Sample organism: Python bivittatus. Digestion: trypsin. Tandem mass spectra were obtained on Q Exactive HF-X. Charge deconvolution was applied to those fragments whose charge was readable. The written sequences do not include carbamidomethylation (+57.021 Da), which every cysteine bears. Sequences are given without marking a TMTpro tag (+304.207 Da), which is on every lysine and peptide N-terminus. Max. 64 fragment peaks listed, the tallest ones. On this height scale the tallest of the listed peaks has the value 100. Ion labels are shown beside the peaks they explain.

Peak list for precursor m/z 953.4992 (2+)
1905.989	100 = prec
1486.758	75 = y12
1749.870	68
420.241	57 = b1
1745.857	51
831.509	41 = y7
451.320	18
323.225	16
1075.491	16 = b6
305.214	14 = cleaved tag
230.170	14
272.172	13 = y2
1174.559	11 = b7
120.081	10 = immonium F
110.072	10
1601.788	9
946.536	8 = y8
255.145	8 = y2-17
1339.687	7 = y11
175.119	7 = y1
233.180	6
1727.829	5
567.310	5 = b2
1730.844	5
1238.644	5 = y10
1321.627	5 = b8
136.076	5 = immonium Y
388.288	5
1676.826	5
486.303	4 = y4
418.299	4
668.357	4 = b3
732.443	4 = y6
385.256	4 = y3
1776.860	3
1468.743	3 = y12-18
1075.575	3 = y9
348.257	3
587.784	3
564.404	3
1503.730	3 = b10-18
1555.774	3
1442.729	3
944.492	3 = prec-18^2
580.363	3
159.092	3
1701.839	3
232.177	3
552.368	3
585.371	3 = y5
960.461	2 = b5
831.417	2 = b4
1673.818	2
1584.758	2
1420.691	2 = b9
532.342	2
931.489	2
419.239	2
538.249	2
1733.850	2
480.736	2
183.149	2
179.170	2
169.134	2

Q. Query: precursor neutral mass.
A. 1904.984 Da, the result of (m/z minus 1.00728) times 2.

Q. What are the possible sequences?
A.
* N[Deamidated]FTYEDVFVTIPR: 99%

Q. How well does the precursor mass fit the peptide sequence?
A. Calculated m/z 953.4995 implies an error of -0.3 ppm.

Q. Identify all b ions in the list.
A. b1, b2, b3, b4, b5, b6, b7, b8 and b9.

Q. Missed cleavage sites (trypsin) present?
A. No site was missed.

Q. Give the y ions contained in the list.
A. y1, y2, y3, y4, y5, y6, y7, y8, y9, y10, y11 and y12.